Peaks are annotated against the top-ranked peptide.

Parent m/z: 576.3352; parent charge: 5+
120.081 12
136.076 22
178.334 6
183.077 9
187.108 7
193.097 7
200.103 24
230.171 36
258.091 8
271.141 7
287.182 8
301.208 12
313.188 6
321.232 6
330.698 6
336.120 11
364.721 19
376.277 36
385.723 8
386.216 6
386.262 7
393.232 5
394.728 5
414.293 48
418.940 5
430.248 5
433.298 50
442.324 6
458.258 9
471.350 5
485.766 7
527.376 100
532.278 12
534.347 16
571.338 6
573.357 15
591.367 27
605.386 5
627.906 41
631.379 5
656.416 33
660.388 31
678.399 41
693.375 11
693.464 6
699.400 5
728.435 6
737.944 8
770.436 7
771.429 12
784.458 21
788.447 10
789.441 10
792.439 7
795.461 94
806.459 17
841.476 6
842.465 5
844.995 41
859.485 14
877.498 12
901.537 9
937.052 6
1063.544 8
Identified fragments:
136.076: imm. Y
200.103: internal AQ
230.171: whole tag
258.091: internal PC[+57.0215]
271.141: internal AQA
287.182: y_4-H2O++
301.208: b_1
313.188: internal IAQ
330.698: y_5-H2O++
336.120: internal GYD
376.277: y_1
394.728: y_6-H2O++
414.293: b_2
430.248: y_7-H2O++
433.298: y_2
471.350: internal IK[+229.1629]
527.376: b_3
534.347: y_3
573.357: y_4-H2O
591.367: y_4
627.906: b_7++
631.379: internal C[+57.0215]IK[+229.1629]
656.416: b_8++
660.388: y_5-H2O
678.399: y_5
693.375: internal K[+229.1629]GYD
728.435: internal PC[+57.0215]IK[+229.1629]
737.944: b_9++
784.458: b_5
788.447: y_6-H2O
795.461: b_10++
806.459: y_6
844.995: b_11++
859.485: y_7-H2O
877.498: y_7
901.537: b_12++
937.052: b_13++
Top candidate: [+229.1629]-AILPC[+57.0215]IK[+229.1629]GYDVIAQAQSGTGK[+229.1629]
Probability: 80%
Other candidates: [+229.1629]-AIIPC[+57.0215]IK[+229.1629]GYDVIAQAQSGTGK[+229.1629], probability 20%
These differ only by I and L, which have the same mass.
Precursor neutral mass: 2876.640 Da

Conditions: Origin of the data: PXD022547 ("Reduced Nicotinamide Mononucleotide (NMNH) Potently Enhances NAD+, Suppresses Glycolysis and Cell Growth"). The specimen is from Homo sapiens. Experimental condition: material: cultured cells. The protein sample was treated with trypsin for digestion. Instrument: Orbitrap Fusion Lumos; fragmentation: HCD.